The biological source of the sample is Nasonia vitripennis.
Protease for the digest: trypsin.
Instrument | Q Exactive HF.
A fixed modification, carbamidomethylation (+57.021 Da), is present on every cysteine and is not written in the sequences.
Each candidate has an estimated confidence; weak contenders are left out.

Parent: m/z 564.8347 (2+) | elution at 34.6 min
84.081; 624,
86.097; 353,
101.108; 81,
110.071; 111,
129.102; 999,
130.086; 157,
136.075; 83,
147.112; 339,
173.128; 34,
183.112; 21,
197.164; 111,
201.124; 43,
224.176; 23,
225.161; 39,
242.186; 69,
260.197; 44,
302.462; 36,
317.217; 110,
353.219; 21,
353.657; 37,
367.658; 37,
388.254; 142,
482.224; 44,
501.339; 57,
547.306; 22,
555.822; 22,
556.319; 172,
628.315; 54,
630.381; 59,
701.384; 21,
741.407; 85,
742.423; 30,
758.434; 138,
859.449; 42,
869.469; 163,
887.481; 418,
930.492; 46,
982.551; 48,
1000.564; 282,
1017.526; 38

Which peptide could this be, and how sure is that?
KLEQEIAGLK
Match probability: 99%

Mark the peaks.
m/z 147.112: y1+
m/z 260.197: y2+
m/z 317.217: y3+
m/z 388.254: y4+
m/z 501.339: y5+
m/z 630.381: y6+
m/z 758.434: y7+
m/z 887.481: y8+
m/z 1000.564: y9+
m/z 242.186: b2+
m/z 741.407: b6+
m/z 869.469: b8+
m/z 982.551: b9+
m/z 129.102: y1-H2O+
m/z 130.086: y1-NH3+
m/z 224.176: b2-H2O+
m/z 225.161: b2-NH3+
m/z 353.219: b3-H2O+
m/z 101.108: a1+
m/z 555.822: parent-H2O++
m/z 556.319: parent-NH3++
m/z 84.081: K-NH3 immonium
m/z 86.097: L/I immonium

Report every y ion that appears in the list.
y1, y2, y3, y4, y5, y6, y7, y8 and y9.

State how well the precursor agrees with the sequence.
-0.2 ppm, based on a calculated m/z of 564.8348.

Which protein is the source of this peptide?
Myosin heavy chain, muscle (A0A7M7PYU5), residues 1001 to 1010 (other genes whose proteins hold it: 29).

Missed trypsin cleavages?
1, located after K1.